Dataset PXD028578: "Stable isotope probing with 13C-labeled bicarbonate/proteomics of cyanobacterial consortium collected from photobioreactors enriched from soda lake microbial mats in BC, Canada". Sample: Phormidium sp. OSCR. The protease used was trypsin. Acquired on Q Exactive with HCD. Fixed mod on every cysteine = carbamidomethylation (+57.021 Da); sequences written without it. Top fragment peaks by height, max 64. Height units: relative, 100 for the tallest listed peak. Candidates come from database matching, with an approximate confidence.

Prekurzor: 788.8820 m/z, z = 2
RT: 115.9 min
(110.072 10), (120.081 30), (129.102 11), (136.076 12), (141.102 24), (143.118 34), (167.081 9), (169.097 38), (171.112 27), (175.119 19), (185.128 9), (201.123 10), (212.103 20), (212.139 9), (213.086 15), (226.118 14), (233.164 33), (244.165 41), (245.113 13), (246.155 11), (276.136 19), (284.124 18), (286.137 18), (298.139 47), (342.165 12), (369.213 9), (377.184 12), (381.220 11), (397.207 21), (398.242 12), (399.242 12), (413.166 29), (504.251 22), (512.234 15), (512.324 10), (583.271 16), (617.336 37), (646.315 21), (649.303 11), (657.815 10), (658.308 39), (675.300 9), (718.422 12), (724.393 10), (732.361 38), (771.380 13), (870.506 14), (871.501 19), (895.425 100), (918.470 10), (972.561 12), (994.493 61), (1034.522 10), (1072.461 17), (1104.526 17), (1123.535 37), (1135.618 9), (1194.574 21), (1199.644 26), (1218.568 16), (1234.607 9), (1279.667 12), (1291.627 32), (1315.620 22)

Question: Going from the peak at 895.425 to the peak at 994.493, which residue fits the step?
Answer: Delta = 99.068; match: valine (V) (residue mass 99.068).

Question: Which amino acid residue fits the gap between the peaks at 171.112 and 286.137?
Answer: The gap is 115.025, which matches aspartate (D), residue mass 115.027.

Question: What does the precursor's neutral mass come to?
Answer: 1575.749 Da, i.e. (m/z − 1.00728) × 2.

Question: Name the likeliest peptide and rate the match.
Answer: AVDPAEVYDINNTR (0.99)

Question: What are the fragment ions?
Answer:
895.43 → y7
994.49 → y8
298.14 → PAE internal
732.36 → y6
617.34 → y5
1123.54 → y9
143.12 → a2
1291.63 → y11
413.17 → DPAE internal
171.11 → b2
504.25 → y4
397.21 → PAEV internal
1194.57 → y10
646.32 → y11 2+
175.12 → y1
284.12 → DPA internal
286.14 → b3
583.27 → b6
136.08 → immonium Y
675.30 → PAEVYD internal

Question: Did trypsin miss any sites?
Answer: No missed cleavages.